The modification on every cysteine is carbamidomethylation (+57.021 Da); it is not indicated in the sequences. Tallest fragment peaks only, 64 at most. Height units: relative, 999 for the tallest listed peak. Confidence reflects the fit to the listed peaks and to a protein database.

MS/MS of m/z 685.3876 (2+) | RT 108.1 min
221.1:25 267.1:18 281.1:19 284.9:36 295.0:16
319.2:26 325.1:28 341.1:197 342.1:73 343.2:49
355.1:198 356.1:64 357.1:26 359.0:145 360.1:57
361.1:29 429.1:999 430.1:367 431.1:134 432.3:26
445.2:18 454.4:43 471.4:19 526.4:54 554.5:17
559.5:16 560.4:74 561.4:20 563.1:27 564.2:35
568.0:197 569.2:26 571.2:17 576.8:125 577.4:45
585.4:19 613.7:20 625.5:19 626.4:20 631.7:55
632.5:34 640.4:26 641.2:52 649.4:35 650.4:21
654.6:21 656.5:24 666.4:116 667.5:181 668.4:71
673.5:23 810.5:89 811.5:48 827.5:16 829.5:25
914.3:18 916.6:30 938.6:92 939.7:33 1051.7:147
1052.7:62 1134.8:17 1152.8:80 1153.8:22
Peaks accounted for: 319.2 y3, 432.3 y4, 560.4 y5, 673.5 y6, 916.6 y8, 355.1 b4, 454.4 b5, 810.5 b8, 938.6 b9, 1051.7 b10, 1152.8 b11, 656.5 y6-NH3, 356.1 b4 isotope, 561.4 y5 isotope, 811.5 b8 isotope, 939.7 b9 isotope, 1052.7 b10 isotope, 1153.8 b11 isotope
Peptide call: IIGAVDQIQLTQA
Confidence in the match: 0.90
Formula: C60H104N16O20 | Calculated mass: 1368.7613 Da | Protein match: Caveolae-associated protein 1 (CAVIN1, Q6NZI2) | Protein positions: 61-73 | Observed mass: 1368.761 Da | Cleavage: one end was not made by the enzyme

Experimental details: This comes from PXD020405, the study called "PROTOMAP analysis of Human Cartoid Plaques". Sample species: Homo sapiens. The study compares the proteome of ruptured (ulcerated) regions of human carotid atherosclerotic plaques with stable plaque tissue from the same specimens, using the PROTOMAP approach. 100 µg protein extract separated on 10% SDS-PAGE; each lane cut into 22 bands, in-gel trypsin digestion; label-free LC-MS/MS on LTQ or LTQ Orbitrap Velos. The digestion used trypsin. The method of fragmentation was CID. Fragment m/z values are accurate only to about 0.5.